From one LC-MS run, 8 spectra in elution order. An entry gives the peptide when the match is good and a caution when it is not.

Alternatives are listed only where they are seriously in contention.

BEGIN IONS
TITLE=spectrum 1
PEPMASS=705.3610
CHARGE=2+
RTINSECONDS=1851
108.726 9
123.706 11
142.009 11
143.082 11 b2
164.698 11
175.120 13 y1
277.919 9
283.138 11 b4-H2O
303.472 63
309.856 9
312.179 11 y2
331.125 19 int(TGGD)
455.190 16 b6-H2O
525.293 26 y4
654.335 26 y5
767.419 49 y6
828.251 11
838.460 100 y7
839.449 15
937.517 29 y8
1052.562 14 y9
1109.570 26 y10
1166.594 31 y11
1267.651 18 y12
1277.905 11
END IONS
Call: AATGGDVALENVHR (99%)
Precursor mass error: +1.1 ppm | Precursor neutral mass: 1408.707 Da

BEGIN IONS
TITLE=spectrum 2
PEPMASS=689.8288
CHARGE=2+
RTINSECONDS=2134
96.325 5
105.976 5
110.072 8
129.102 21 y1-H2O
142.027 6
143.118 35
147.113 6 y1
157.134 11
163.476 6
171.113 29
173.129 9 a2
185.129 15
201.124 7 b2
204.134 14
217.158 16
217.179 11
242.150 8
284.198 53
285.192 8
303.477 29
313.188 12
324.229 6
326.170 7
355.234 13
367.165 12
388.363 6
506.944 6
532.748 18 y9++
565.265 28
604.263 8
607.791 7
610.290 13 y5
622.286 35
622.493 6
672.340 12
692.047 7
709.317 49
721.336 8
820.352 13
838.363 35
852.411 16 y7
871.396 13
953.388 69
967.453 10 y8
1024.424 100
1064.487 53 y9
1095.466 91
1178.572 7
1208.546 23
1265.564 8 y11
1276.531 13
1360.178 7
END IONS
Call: LSNPDLEEGNYK (90%)
Precursor mass error: +1.3 ppm | Precursor neutral mass: 1377.643 Da

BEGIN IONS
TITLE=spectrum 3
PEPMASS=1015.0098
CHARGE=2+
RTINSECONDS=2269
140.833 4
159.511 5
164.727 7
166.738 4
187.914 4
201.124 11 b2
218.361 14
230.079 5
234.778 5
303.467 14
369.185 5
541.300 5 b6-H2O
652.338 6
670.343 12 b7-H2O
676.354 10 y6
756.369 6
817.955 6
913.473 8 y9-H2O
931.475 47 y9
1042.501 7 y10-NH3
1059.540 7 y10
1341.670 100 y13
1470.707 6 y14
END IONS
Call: TVLGSTEPGQQPSAAETVEK (90%)
Precursor mass error: +1.9 ppm | Precursor neutral mass: 2028.005 Da

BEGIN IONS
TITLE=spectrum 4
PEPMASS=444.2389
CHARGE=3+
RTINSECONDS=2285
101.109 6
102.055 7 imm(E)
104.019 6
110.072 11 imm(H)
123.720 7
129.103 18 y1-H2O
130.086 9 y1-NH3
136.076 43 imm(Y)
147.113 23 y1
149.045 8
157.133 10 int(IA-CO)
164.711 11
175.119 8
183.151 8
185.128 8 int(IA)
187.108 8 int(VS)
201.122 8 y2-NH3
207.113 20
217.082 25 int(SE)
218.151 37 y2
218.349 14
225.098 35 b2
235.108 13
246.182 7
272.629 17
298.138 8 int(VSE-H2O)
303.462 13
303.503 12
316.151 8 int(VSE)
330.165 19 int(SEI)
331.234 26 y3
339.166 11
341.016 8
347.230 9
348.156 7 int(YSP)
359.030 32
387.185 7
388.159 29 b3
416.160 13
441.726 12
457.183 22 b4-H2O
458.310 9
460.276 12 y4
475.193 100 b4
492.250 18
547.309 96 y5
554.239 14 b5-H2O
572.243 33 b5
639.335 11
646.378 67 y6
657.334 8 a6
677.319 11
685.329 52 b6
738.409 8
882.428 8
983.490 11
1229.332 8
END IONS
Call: SHYSPLVSEIAK (99%)
Precursor mass error: +1.5 ppm | Precursor neutral mass: 1329.695 Da

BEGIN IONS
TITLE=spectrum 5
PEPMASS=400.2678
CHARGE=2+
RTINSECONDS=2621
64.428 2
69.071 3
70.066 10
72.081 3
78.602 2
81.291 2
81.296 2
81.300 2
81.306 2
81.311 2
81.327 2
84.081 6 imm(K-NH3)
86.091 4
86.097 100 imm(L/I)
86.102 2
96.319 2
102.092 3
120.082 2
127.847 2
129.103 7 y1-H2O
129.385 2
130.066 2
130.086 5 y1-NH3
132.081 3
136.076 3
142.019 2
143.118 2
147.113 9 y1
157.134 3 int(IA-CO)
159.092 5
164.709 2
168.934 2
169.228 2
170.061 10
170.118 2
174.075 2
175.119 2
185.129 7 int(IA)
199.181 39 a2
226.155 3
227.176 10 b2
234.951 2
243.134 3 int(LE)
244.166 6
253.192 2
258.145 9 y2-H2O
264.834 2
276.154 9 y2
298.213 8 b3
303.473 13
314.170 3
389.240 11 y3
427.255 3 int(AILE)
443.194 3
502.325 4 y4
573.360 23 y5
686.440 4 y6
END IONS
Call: LIAILEK (65%); else IIALLEK (35%)
I/L variants: identical fragment masses.
Precursor neutral mass: 798.521 Da

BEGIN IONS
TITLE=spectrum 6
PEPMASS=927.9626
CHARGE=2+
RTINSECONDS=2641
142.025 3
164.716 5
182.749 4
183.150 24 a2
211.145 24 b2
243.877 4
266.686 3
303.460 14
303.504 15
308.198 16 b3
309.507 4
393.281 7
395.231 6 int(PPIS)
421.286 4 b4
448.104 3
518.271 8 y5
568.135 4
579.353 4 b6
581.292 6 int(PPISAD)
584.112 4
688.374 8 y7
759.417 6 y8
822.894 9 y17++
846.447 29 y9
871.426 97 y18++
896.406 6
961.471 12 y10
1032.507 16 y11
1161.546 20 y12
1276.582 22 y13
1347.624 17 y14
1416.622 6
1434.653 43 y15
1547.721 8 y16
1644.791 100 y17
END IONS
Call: LPPISADEADSAGISGAQR (99%)
Precursor mass error: -0.7 ppm | Precursor neutral mass: 1853.911 Da

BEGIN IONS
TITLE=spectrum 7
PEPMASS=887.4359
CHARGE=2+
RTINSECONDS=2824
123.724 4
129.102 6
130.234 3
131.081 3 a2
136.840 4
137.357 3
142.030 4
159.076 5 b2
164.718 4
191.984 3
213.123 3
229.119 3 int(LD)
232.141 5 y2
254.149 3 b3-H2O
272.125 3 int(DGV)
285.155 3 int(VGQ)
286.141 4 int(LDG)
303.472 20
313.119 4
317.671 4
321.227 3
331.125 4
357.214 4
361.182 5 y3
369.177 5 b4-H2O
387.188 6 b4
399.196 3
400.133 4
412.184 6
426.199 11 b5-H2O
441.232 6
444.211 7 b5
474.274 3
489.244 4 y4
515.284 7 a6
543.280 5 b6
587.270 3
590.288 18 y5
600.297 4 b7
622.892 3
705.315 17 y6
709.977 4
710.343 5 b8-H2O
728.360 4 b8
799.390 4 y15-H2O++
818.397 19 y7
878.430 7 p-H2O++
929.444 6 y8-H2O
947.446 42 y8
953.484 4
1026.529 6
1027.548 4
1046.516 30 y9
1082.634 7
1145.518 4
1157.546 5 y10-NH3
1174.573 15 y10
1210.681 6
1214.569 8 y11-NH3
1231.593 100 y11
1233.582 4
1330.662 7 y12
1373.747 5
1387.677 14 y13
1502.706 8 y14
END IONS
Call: SALDGVGQVEIDTQEGR (99%)
Precursor mass error: +1.8 ppm | Precursor neutral mass: 1772.857 Da

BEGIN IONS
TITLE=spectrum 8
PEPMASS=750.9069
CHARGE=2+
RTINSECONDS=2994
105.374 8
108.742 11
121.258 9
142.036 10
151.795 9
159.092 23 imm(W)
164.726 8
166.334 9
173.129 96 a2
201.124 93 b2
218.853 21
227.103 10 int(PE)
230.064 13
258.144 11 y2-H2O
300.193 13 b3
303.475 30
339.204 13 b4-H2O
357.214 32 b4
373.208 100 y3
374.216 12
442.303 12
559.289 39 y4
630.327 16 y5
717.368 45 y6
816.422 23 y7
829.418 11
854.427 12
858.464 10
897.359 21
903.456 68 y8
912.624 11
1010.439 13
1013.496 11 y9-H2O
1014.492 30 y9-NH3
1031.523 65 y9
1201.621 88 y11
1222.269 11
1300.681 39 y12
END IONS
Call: TVVGIQSVSAWPEK (99%)
Precursor mass error: +0.6 ppm | Precursor neutral mass: 1499.799 Da

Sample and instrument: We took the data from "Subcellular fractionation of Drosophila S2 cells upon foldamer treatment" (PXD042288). Sample: Drosophila melanogaster. The study examines how synthetic foldamers that mimic double-stranded DNA affect the chromatin-bound proteome, with a focus on interference with the origin recognition complex. Drosophila cells were grown with 10 µM foldamer or without foldamer for 48 h, then separated into subcellular fractions for proteomic comparison. Experimental condition: material: cultured cells; medium: Schneider's Drosophila medium; time: 48 h. Digestion enzyme: trypsin. Acquisition: HCD on Q Exactive HF.